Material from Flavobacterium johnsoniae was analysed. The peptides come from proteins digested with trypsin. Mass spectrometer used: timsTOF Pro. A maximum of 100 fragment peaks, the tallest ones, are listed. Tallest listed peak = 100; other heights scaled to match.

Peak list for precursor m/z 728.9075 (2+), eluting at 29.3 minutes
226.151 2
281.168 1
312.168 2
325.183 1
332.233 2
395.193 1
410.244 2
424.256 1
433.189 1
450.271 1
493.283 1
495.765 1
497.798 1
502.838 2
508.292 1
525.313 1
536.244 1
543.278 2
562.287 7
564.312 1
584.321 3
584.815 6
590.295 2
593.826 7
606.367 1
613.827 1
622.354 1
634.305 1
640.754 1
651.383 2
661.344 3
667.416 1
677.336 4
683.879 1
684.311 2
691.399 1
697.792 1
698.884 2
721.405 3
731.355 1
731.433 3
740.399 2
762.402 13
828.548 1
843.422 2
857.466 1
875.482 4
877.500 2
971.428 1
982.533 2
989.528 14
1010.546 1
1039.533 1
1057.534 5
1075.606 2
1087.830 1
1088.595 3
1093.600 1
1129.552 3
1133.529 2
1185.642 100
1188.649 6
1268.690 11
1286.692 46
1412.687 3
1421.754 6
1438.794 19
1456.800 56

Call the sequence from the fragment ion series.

With m/z 728.9075 and charge 2+, the precursor has a neutral mass of 1455.800 Da.

y series, read from the C-terminus, beginning at water plus a proton (19.018):
y? 332.233: +313.215 = unidentified residues
y? 562.287: +230.054 = perhaps D + D
y? 661.344: +99.057 = V
y? 762.402: +101.058 = T
y? 875.482: +113.080 = L/I
y? 989.528: +114.046 = N
y? 1088.595: +99.067 = V
y? 1185.642: +97.047 = P
y? 1286.692: +101.050 = T
The last y ion falls 170.12 short of MH+, which corresponds to tentatively A + V, or G + L/I, order unknown

These singly charged ions give only part of the sequence: <gap 170.12>TPVNLTV<gap 230.054><gap 313.215>. Any L could be I.

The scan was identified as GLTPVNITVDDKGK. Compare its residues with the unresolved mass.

170.12: GL, 170.106 by calculation
230.054: DD, 230.054 by calculation
313.215: KGK, 313.211 by calculation
Its calculated mass is 1455.793 Da, and the precursor gives 1455.800.

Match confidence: very high
Marked peaks:
332.233	y3
424.256	internal PVNI
450.271	b5-H2O
562.287	y5
564.312	b6-H2O
584.321	y11-H2O++
584.815	y11-NH3++
661.344	y6
691.399	y13-H2O++
762.402	y7
857.466	y8-H2O
875.482	y8
877.500	b9-H2O
989.528	y9
1010.546	b10
1088.595	y10
1185.642	y11
1268.690	y12-H2O
1286.692	y12
1456.800	precursor